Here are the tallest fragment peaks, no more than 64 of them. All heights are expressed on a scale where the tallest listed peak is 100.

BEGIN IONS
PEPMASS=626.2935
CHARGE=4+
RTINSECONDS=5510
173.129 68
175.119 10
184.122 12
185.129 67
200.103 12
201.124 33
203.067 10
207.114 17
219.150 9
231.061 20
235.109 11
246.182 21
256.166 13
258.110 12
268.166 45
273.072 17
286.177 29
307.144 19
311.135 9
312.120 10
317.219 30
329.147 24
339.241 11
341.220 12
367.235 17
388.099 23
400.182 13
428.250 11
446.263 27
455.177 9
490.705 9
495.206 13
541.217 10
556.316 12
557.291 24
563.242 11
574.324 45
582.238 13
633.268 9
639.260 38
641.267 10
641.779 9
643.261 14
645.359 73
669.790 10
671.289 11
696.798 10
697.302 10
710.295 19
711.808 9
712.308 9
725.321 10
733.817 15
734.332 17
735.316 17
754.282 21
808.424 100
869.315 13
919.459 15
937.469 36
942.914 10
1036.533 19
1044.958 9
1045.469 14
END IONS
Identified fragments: y2 +VK at 246.182, y3 +A at 317.219, y4 +E at 446.263, y5 +Q at 574.324, y6 +A at 645.359, y7 +Y at 808.424, y8 +E at 937.469, y9 +V at 1036.533, b2 +AI at 185.129, b3 +T at 286.177, b12++ at 669.790, b13++ +Q at 733.817, y4-H2O at 428.250, y5-H2O at 556.316, y5-NH3 at 557.291, y8-H2O at 919.459, b3-H2O at 268.166, b4-H2O at 367.235, internal-TV-CO at 173.129, internal-AQ at 200.103, internal-TV at 201.124, internal-FS-CO at 207.114, internal-FS at 235.109, internal-QE at 258.110, internal-AQE-H2O at 311.135, internal-AQE at 329.147, internal-AQEA at 400.182
Putative peptide: AITVFSPDGHLFQVEYAQEAVK and an iron(III) ion in place of three protons (+52.911 Da), position not fixed by the fragments [90%]
Observed mass: 2501.145 Da

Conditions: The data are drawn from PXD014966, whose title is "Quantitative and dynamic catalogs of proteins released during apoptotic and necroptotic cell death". Organism: Homo sapiens. The sample: time: 3 h; method: label-free. Proteins were subjected to digestion with trypsin. Fragmentation used: HCD.